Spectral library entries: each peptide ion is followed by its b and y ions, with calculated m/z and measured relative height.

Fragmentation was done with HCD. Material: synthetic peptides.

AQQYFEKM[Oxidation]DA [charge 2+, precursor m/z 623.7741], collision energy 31
[
200.103 → 100 <b2>
205.082 → 9 <y2>
328.162 → 40 <b3>
352.117 → 19 <y3>
378.665 → 4 <y6++>
480.212 → 42 <y4>
491.225 → 5 <b4>
524.226 → 4 <y8++>
579.250 → 11 <b9++>
588.255 → 4 <y9++>
609.255 → 24 <y5>
638.293 → 4 <b5>
756.323 → 42 <y6>
767.336 → 4 <b6>
919.387 → 41 <y7>
1047.445 → 29 <y8>
]

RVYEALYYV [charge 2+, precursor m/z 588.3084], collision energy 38
[
118.086 → 11 <y1>
281.150 → 32 <y2>
419.240 → 2 <b3>
548.283 → 20 <b4>
619.320 → 50 <b5>
732.404 → 100 <b6>
895.467 → 68 <b7>
1058.531 → 4 <b8>
]

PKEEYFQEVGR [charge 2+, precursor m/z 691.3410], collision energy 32
[
175.119 → 10 <y1>
226.155 → 100 <b2>
232.140 → 8 <y2>
331.209 → 10 <y3>
355.198 → 15 <b3>
460.251 → 7 <y4>
484.240 → 6 <b4>
588.310 → 11 <y5>
642.815 → 35 <y10++>
647.304 → 5 <b5>
735.378 → 23 <y6>
794.372 → 4 <b6>
898.442 → 32 <y7>
922.430 → 2 <b7>
1027.484 → 36 <y8>
1051.473 → 1 <b8>
1156.527 → 84 <y9>
1284.622 → 8 <y10>
]

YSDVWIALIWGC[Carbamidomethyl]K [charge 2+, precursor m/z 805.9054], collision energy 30
[
147.113 → 5 <y1>
251.103 → 16 <b2>
307.143 → 16 <y2>
364.165 → 43 <y3>
366.130 → 92 <b3>
465.198 → 18 <b4>
550.244 → 88 <y4>
651.277 → 19 <b5>
663.328 → 37 <y5>
764.361 → 8 <b6>
776.412 → 37 <y6>
835.398 → 5 <b7>
847.449 → 100 <y7>
948.483 → 4 <b8>
960.534 → 78 <y8>
1146.613 → 90 <y9>
1245.681 → 10 <y10>
1360.708 → 9 <y11>
1447.740 → 5 <y12>
]

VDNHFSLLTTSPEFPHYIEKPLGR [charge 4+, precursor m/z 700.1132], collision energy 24
[
442.277 → 3 <y4>
463.740 → 4 <b8++>
514.264 → 6 <b9++>
528.284 → 32 <y13+++>
557.295 → 14 <y14+++>
590.977 → 3 <y15+++>
605.341 → 8 <y10++>
608.304 → 3 <b11++>
624.660 → 4 <y16+++>
662.355 → 3 <y17+++>
678.875 → 8 <y11++>
699.415 → 1 <y6>
700.049 → 31 <y18+++>
743.396 → 6 <y12++>
791.922 → 100 <y13++>
813.389 → 11 <b7>
835.438 → 28 <y14++>
885.962 → 21 <y15++>
926.473 → 12 <b8>
936.486 → 15 <y16++>
1027.521 → 4 <b9>
1209.674 → 3 <y10>
1215.600 → 1 <b11>
]

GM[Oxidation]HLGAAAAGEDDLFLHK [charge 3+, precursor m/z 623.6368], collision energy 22
[
147.113 → 16 <y1>
205.064 → 11 <b2>
284.172 → 22 <y2>
327.655 → 3 <b7++>
329.208 → 5 <y5++>
342.123 → 16 <b3>
363.174 → 22 <b8++>
386.721 → 18 <y6++>
397.256 → 11 <y3>
398.692 → 24 <b9++>
427.203 → 24 <b10++>
444.235 → 15 <y7++>
455.207 → 33 <b4>
491.724 → 18 <b11++>
508.756 → 14 <y8++>
537.267 → 63 <y9++>
544.324 → 24 <y4>
549.238 → 17 <b12++>
572.785 → 49 <y10++>
583.266 → 11 <b6>
606.751 → 20 <b13++>
608.304 → 14 <y11++>
643.822 → 9 <y12++>
654.303 → 29 <b7>
657.408 → 15 <y5>
663.293 → 5 <b14++>
707.852 → 100 <y14++>
725.340 → 56 <b8>
736.827 → 8 <b15++>
764.394 → 40 <y15++>
772.435 → 18 <y6>
793.369 → 5 <b16++>
796.377 → 34 <b9>
832.923 → 66 <y16++>
853.398 → 18 <b10>
861.899 → 31 <b17++>
887.462 → 54 <y7>
1016.505 → 18 <y8>
1073.526 → 59 <y9>
1144.563 → 20 <y10>
1212.495 → 4 <b13>
]

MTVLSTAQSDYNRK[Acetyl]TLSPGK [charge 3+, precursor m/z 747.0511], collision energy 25
[
233.095 → 13 <b2>
301.187 → 7 <y3>
332.164 → 11 <b3>
388.219 → 3 <y4>
445.248 → 4 <b4>
603.336 → 2 <y10++>
660.849 → 2 <y11++>
704.365 → 6 <b7>
768.394 → 11 <y13++>
803.913 → 18 <y14++>
854.437 → 28 <y15++>
897.953 → 100 <y16++>
954.495 → 77 <y17++>
1004.029 → 49 <y18++>
1054.553 → 17 <y19++>
]

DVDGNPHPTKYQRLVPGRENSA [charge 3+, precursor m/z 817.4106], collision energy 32
[
177.087 → 3 <y2>
215.103 → 7 <b2>
330.130 → 3 <b3>
387.151 → 3 <b4>
501.194 → 4 <b5>
695.365 → 6 <y12++>
730.348 → 10 <y7>
735.306 → 4 <b7>
759.413 → 6 <y13++>
809.937 → 4 <y14++>
811.408 → 9 <b14++>
858.463 → 100 <y15++>
909.468 → 3 <b16++>
926.992 → 16 <y16++>
942.500 → 3 <y9>
975.519 → 54 <y17++>
1061.051 → 7 <y19++>
1118.565 → 10 <y20++>
]

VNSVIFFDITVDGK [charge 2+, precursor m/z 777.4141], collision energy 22
[
147.113 → 1 <y1>
204.134 → 7 <y2>
214.119 → 27 <b2>
301.151 → 26 <b3>
319.161 → 12 <y3>
400.219 → 26 <b4>
418.230 → 7 <y4>
513.303 → 26 <b5>
519.277 → 13 <y5>
577.808 → 3 <y10++>
632.361 → 7 <y6>
660.372 → 8 <b6>
670.858 → 3 <y12++>
727.880 → 2 <y13++>
747.388 → 18 <y7>
807.440 → 4 <b7>
894.457 → 41 <y8>
922.467 → 3 <b8>
1035.551 → 2 <b9>
1041.525 → 100 <y9>
1136.599 → 1 <b10>
1154.609 → 96 <y10>
1235.667 → 1 <b11>
1253.678 → 15 <y11>
1340.710 → 29 <y12>
1350.694 → 2 <b12>
1454.753 → 1 <y13>
]

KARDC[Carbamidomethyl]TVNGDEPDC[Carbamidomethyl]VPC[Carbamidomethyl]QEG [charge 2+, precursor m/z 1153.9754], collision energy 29
[
333.140 → 8 <y3>
356.240 → 1 <b3>
471.267 → 5 <b4>
493.171 → 6 <y4>
590.224 → 100 <y5>
689.292 → 6 <y6>
729.818 → 1 <b13++>
732.346 → 2 <b6>
809.833 → 3 <b14++>
831.414 → 7 <b7>
849.323 → 3 <y7>
859.367 → 8 <b15++>
907.893 → 2 <b16++>
945.457 → 6 <b8>
987.909 → 4 <b17++>
1002.479 → 2 <b9>
1051.938 → 5 <b18++>
1061.403 → 10 <y9>
1116.459 → 9 <b19++>
1117.505 → 14 <b10>
1190.445 → 2 <y10>
1246.548 → 11 <b11>
1458.628 → 3 <b13>
1717.727 → 2 <b15>
]

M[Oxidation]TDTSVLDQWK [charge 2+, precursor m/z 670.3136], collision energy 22
[
147.113 → 19 <y1>
249.090 → 75 <b2>
333.192 → 31 <y2>
364.117 → 31 <b3>
461.251 → 25 <y3>
465.165 → 38 <b4>
552.197 → 12 <b5>
576.278 → 62 <y4>
651.265 → 19 <b6>
689.362 → 100 <y5>
764.349 → 12 <b7>
788.430 → 50 <y6>
875.462 → 81 <y7>
879.376 → 12 <b8>
976.510 → 69 <y8>
1007.435 → 12 <b9>
1091.537 → 100 <y9>
1192.584 → 25 <y10>
1193.514 → 12 <b10>
]